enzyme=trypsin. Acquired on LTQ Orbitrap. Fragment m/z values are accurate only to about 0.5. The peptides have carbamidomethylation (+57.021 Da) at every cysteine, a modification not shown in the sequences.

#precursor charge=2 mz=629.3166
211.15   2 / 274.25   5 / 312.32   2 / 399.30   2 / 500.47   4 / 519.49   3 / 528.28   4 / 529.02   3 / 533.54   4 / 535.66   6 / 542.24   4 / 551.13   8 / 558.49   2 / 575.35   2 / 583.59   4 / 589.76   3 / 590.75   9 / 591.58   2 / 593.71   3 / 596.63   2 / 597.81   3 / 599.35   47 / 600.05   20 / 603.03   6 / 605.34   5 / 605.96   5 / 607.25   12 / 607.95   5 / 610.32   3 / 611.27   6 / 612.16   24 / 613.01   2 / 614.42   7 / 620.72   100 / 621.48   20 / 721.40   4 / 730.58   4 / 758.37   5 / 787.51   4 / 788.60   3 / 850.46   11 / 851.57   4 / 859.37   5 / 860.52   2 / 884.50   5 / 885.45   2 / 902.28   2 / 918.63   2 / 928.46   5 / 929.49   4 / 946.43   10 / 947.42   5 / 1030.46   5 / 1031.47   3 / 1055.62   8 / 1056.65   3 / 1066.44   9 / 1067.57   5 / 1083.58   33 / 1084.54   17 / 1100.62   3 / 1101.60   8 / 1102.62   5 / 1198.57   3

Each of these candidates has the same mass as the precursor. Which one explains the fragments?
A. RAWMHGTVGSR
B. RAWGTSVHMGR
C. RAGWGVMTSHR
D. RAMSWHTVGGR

Option C: RAGWGVMTSHR. Count of matched b and y ions: 6 for A, 9 for B, 14 for C and 5 for D.

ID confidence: almost certain
Assigned peaks: 211.15 b2-NH3, 312.32 y2, 399.30 y3, 528.28 b5, 599.35 a6, 610.32 b6-NH3, 620.72 precursor-H2O++, 758.37 b7, 787.51 y7, 788.60 y7 M+1, 859.37 b8, 860.52 b8 M+1, 928.46 b9-H2O, 946.43 b9, 947.42 b9 M+1, 1030.46 y9, 1031.47 y9 M+1, 1055.62 a10, 1066.44 b10-NH3, 1067.57 b10-NH3 M+1, 1083.58 b10, 1084.54 b10 M+1, 1101.60 y10, 1102.62 y10 M+1